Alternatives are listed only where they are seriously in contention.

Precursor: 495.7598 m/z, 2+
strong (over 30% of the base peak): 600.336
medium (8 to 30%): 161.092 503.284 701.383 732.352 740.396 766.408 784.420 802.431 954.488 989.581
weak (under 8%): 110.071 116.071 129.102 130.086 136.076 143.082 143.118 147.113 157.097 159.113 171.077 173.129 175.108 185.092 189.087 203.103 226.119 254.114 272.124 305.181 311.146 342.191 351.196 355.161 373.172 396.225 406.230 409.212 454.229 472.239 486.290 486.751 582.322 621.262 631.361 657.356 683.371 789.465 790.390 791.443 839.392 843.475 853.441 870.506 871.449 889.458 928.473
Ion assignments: y1 (147.113) | y3 (305.181) | y4 (406.230) | y5 (503.284) | y6 (600.336) | y7 (701.383) | y7(2+) (351.196) | y8 (802.431) | y9 (889.458) | b2 (189.087) | y1-H2O (129.102) | y1-NH3 (130.086) | y6-H2O (582.322) | y7-H2O (683.371) | y7-H2O(2+) (342.191) | y8-H2O (784.420) | y9-H2O (871.449) | b2-H2O (171.077) | b3-H2O (272.124) | b4-H2O (373.172) | a2 (161.092) | p-H2O(2+) (486.751) | int. TT-CO (175.108) | int. TT-H2O (185.092) | int. TT (203.103) | int. PPTSA (454.229)
Rank 1: TSTTPPTSAK - 99%
Modified residues: none; Calculated monoisotopic mass: 989.5029 Da; Error: +2.1 ppm; Intensity explained: 65%; Protein match: Cullin-4B (CUL4B, Q13620); Species: Homo sapiens

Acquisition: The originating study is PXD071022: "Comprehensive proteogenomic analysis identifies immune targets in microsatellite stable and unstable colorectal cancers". Origin (species): Homo sapiens. Recorded for this sample: material: primary tumor tissue (colon); clinical group: colorectal adenocarcinoma; extract: HLA class I peptides (W6/32 immunoprecipitation). No digest: the peptides were measured without adding a protease. The experiment used Orbitrap Ascend as its mass spectrometer.